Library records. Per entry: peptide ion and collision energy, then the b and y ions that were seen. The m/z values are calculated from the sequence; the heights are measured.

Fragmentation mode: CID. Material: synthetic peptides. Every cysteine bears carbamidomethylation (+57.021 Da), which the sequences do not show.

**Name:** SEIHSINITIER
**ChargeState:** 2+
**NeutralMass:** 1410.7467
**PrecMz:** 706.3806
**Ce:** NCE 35
  Ion m/z    Height       Ion
  217.082     0.030        b2
  304.162     0.020        y2
  330.166     0.020        b3
  373.214     0.010      y6^2
  417.246     0.050        y3
  467.225     0.200        b4
  498.261     0.010      b9^2
  518.293     0.160        y4
  541.801     0.830      y9^2
  554.257     0.150        b5
  598.343     0.550     y10^2
  619.325     0.030     b11^2
  631.377     0.100        y5
  662.865     0.060     y11^2
  667.341     0.080        b6
  745.420     0.390        y6
  781.384     0.050        b7
  858.504     0.350        y7
  894.468     0.100        b8
  945.536     1.000        y8
  995.516     0.030        b9
 1082.595     0.260        y9
 1108.600     0.020       b10
 1195.679     0.060       y10
 1237.642     0.060       b11
END

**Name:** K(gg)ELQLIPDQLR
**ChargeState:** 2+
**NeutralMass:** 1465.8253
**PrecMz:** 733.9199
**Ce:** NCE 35
  Ion m/z    Height       Ion
  314.674     0.010      y5^2
  372.188     0.040        b2
  416.262     0.070        y3
  468.779     0.010      b7^2
  485.272     0.080        b3
  531.289     0.020        y4
  613.330     0.060        b4
  628.341     1.000        y5
  726.414     0.070        b5
  741.425     0.160        y6
  839.499     0.630        b6
  854.509     0.120        y7
  936.551     0.010        b7
  982.568     0.090        y8
 1051.578     0.030        b8
 1095.652     0.120        y9
 1292.721     0.020       b10
END

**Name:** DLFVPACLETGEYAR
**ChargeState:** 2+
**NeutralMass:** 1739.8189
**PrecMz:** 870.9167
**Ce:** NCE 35
  Ion m/z    Height       Ion
  376.187     0.260        b3
  409.219     0.020        y3
  475.255     0.220        b4
  538.262     0.020        y4
  595.283     0.040        y5
  633.793     0.310     y11^2
  683.327     0.150     y12^2
  696.331     0.040        y6
  756.861     0.070     y13^2
  803.376     0.020        b7
  825.374     0.040        y7
  916.460     0.020        b8
  938.458     0.030        y8
 1045.502     0.020        b9
 1098.488     0.030        y9
 1146.550     0.020       b10
 1169.526     0.020       y10
 1266.578     1.000       y11
 1332.614     0.020       b12
 1365.647     0.040       y12
END

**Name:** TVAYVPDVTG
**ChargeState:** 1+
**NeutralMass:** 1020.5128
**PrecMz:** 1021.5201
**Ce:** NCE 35
  Ion m/z    Height       Ion
  435.224     0.030        b4
  488.235     1.000        y5
  534.292     0.140        b5
  587.304     0.120        y6
  631.345     0.010        b6
  746.372     0.160        b7
  750.367     0.180        y7
  821.404     0.100        y8
  845.440     0.890        b8
  946.488     0.340        b9
END

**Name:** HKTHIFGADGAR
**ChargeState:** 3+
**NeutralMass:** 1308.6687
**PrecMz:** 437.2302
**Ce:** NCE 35
  Ion m/z    Height       Ion
  175.119     0.020        y1
  252.638     0.060      b4^2
  266.161     0.040        b2
  303.178     0.170        y3
  309.180     1.000      b5^2
  347.169     0.120      y7^2
  367.209     0.020        b3
  382.714     0.580      b6^2
  403.711     0.120      y8^2
  411.224     0.070      b7^2
  418.204     0.080        y4
  446.743     0.040      b8^2
  472.241     0.020      y9^2
  489.242     0.090        y5
  504.268     0.340        b4
  522.765     0.120     y10^2
  546.263     0.690        y6
  568.286     0.030     b11^2
  586.812     0.160     y11^2
  617.352     0.050        b5
  693.331     0.640        y7
  806.416     0.030        y8
END

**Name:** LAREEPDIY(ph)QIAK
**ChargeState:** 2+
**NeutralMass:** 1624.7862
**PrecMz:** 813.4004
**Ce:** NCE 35
  Ion m/z    Height       Ion
  331.234     0.050        y3
  341.230     0.090        b3
  459.293     0.050        y4
  462.743     0.010      b8^2
  470.272     0.140        b4
  514.247     0.010      y8^2
  584.258     0.140      b9^2
  599.315     1.000        b5
  643.289     0.020     y10^2
  648.287     0.280     b10^2
  696.367     0.070        b6
  702.322     0.160        y5
  704.829     0.130     b11^2
  721.340     0.410     y11^2
  740.348     0.100     b12^2
  756.858     0.060     y12^2
  815.406     0.010        y6
  924.479     0.410        b8
  930.433     0.040        y7
 1027.486     0.970        y8
 1156.529     0.050        y9
 1167.508     0.150        b9
 1285.571     0.030       y10
 1295.567     0.280       b10
 1408.651     0.320       b11
 1479.688     0.310       b12
END

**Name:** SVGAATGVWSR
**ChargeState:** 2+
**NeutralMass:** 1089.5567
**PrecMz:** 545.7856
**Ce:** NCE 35
  Ion m/z    Height       Ion
  175.119     0.120        y1
  187.108     0.170        b2
  244.129     0.130        b3
  262.151     0.110        y2
  302.664     0.010      y5^2
  315.166     0.150        b4
  353.188     0.010      y6^2
  386.203     0.170        b5
  388.706     0.040      y7^2
  424.225     0.030      y8^2
  448.230     0.460        y3
  452.735     0.320      y9^2
  487.251     0.180        b6
  502.270     0.270     y10^2
  604.320     0.600        y5
  643.341     0.150        b8
  705.368     0.670        y6
  776.405     0.590        y7
  829.420     0.090        b9
  847.442     0.090        y8
  904.464     1.000        y9
  916.452     0.050       b10
END

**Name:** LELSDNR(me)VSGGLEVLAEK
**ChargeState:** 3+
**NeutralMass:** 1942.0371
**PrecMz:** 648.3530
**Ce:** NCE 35
  Ion m/z    Height       Ion
  243.134     0.100        b2
  347.193     0.010        y3
  356.218     0.020        b3
  421.722     0.010      b7^2
  460.277     0.010        y4
  471.256     0.040      b8^2
  514.772     0.020      b9^2
  543.283     0.010     b10^2
  558.277     0.020        b5
  559.345     0.030        y5
  571.794     0.010     b11^2
  628.336     0.030     b12^2
  636.370     0.060     y12^2
  688.388     0.040        y6
  692.857     0.020     b13^2
  693.391     0.080     y13^2
  742.391     0.010     b14^2
  750.904     0.060     y14^2
  794.420     0.290     y15^2
  798.933     0.010     b15^2
  801.472     0.010        y7
  842.437     0.030        b7
  850.963     1.000     y16^2
  858.493     0.020        y8
  915.515     0.120        y9
 1002.547     0.070       y10
END

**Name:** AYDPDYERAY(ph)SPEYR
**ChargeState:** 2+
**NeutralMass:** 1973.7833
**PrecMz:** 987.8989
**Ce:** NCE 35
  Ion m/z    Height       Ion
  338.182     0.060        y2
  564.278     0.020        y4
  651.310     0.020        y5
  707.295     0.190     y10^2
  764.809     0.130     y11^2
  813.335     1.000     y12^2
  870.849     0.030     y13^2
  894.339     0.010        y6
  952.380     0.020     y14^2
  965.376     0.040        y7
 1121.478     0.020        y8
 1324.488     0.010       b10
 1411.520     0.010       b11
 1413.583     0.010       y10
 1637.616     0.060       b13
END

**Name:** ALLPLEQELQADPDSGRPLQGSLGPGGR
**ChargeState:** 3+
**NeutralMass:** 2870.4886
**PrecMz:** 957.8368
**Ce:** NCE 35
  Ion m/z    Height       Ion
  669.865     0.077     y14^2
  775.905     0.462     y16^2
  833.419     0.205     y17^2
  868.937     0.180     y18^2
  894.493     0.026        b8
  917.471     0.026     b17^2
  932.967     0.128     y19^2
  989.509     0.128     y20^2
 1007.577     0.051        b9
 1038.569     0.026       y11
 1054.030     0.077     y21^2
 1118.059     0.128     y22^2
 1135.636     0.051       b10
 1182.581     0.103     y23^2
 1206.673     0.077       b11
 1239.123     0.051     y24^2
 1287.649     1.000     y25^2
 1321.700     0.077       b12
 1344.191     0.051     y26^2
END

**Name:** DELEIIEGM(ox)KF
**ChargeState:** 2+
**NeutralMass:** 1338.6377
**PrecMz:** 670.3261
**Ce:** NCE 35
  Ion m/z    Height       Ion
  245.077     0.280        b2
  294.181     0.220        y2
  314.144     0.020      y5^2
  358.161     0.250        b3
  441.217     0.090        y3
  487.203     0.580        b4
  498.238     0.860        y4
  548.291     0.290      y9^2
  587.787     0.620     b10^2
  600.288     0.870        b5
  612.813     0.060     y10^2
  627.281     0.960        y5
  713.372     0.660        b6
  740.365     1.000        y6
  842.414     0.570        b7
  853.449     0.710        y7
  899.436     0.090        b8
  982.491     0.460        y8
 1046.471     0.370        b9
 1095.575     0.190        y9
 1174.566     0.260       b10
END

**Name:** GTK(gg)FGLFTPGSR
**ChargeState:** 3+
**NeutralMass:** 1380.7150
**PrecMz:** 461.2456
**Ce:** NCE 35
  Ion m/z    Height       Ion
  159.076     0.010        b2
  175.119     0.010        y1
  208.616     0.300      y4^2
  259.140     0.150      y5^2
  262.151     0.020        y2
  319.172     0.120        y3
  332.674     0.170      y6^2
  359.698     0.100      b6^2
  389.216     0.020      y7^2
  401.214     0.090        b3
  416.225     1.000        y4
  417.727     0.330      y8^2
  433.232     0.310      b7^2
  483.756     0.550      b8^2
  491.261     0.050      y9^2
  517.273     0.300        y5
  532.282     0.010      b9^2
  548.283     0.040        b4
  560.793     0.030     b10^2
  604.309     0.020     b11^2
  605.304     0.030        b5
  612.330     0.070     y10^2
  664.341     0.090        y6
  718.388     0.150        b6
  865.457     0.060        b7
  966.504     0.070        b8
END

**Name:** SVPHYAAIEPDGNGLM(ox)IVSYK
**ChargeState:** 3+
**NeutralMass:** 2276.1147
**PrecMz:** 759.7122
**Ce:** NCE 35
  Ion m/z    Height       Ion
  310.176     0.020        y2
  397.208     0.180        y3
  420.224     0.010      b8^2
  484.745     0.050      b9^2
  496.277     0.060        y4
  520.776     0.020      y9^2
  549.287     0.020     y10^2
  590.785     0.030     b11^2
  609.361     0.060        y5
  619.296     0.040     b12^2
  655.320     1.000        b6
  676.318     0.060     b13^2
  704.828     0.050     b14^2
  719.848     0.170     y13^2
  726.357     0.060        b7
  776.390     0.010     y14^2
  811.908     0.020     y15^2
  834.888     0.040     b16^2
  839.441     0.130        b8
  847.427     0.020     y16^2
  869.480     0.030        y7
  891.430     0.100     b17^2
  926.502     0.100        y8
  928.959     0.010     y17^2
  940.964     0.290     b18^2
  968.484     0.500        b9
  984.480     0.060     b19^2
  997.488     0.010     y18^2
 1040.544     0.030        y9
 1046.014     0.020     y19^2
 1066.012     0.080     b20^2
 1097.566     0.030       y10
 1180.563     0.010       b11
 1212.593     0.020       y11
 1237.585     0.010       b12
 1309.646     0.100       y12
END

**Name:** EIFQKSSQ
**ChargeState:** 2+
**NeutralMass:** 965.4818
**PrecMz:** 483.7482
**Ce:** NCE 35
  Ion m/z    Height       Ion
  147.076     0.110        y1
  225.121     0.055      y4^2
  234.108     0.110        y2
  243.134     0.164        b2
  289.151     0.027      y5^2
  321.140     0.123        y3
  362.685     1.000      y6^2
  367.198     0.014      b6^2
  390.202     0.055        b3
  410.714     0.041      b7^2
  419.227     0.027      y7^2
  449.235     0.794        y4
  518.261     0.027        b4
  577.294     0.411        y5
  646.356     0.014        b5
  724.362     0.466        y6
  733.388     0.027        b6
  820.420     0.068        b7
END